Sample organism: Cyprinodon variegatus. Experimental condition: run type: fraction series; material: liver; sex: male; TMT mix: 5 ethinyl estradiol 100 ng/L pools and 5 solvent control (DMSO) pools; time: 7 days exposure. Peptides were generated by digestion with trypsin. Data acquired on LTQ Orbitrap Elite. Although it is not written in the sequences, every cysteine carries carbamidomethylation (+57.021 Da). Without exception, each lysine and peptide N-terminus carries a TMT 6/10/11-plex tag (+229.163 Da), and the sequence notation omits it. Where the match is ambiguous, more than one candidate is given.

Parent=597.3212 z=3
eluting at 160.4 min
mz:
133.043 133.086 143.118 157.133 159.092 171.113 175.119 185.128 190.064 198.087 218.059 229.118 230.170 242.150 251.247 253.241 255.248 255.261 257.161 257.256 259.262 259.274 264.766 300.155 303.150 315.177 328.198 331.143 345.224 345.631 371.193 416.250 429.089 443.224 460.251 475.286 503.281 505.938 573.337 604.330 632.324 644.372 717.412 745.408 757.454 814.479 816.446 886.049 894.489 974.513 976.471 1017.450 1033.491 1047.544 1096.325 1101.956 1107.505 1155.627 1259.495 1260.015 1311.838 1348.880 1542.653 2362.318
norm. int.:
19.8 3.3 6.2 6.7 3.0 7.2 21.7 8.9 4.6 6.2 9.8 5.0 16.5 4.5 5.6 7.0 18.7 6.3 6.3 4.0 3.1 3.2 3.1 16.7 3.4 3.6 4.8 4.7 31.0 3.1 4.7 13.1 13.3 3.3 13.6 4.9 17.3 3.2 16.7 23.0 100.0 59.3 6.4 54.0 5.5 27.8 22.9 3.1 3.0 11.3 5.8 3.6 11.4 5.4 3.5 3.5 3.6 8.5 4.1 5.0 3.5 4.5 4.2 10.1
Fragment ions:
ion	m/z
imm. C(cam)	133.04
int(GI-CO)	143.12
int(LA-CO)	157.13
imm. W	159.09
int(GI)	171.11
y1	175.12
int(LA)	185.13
int(CG-CO)	190.06
int(CG)	218.06
int(LD)	229.12
whole tag	230.17
int(GIA)	242.15
y2-NH3	257.16
int(ALD)	300.16
y3-NH3	328.20
int(CGI)	331.14
y3	345.22
int(ALDA)	371.19
b1	416.25
y4-NH3	443.22
y4	460.25
a2	475.29
b2	503.28
y5	573.34
a3	604.33
b3	632.32
y6	644.37
a4	717.41
b4	745.41
y7	757.45
y8	814.48
b5	816.45
y9	974.51
b6	976.47
b7	1033.49
Assignment: WSELACGIALDAVR [almost certain]
Elemental formula: C76[13C]4H129N20[15N]O23S
Monoisotopic mass: 1788.9395 Da
Mass error: +1.2 ppm
Explained intensity: 79%
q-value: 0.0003
Neutral mass: 1788.942 Da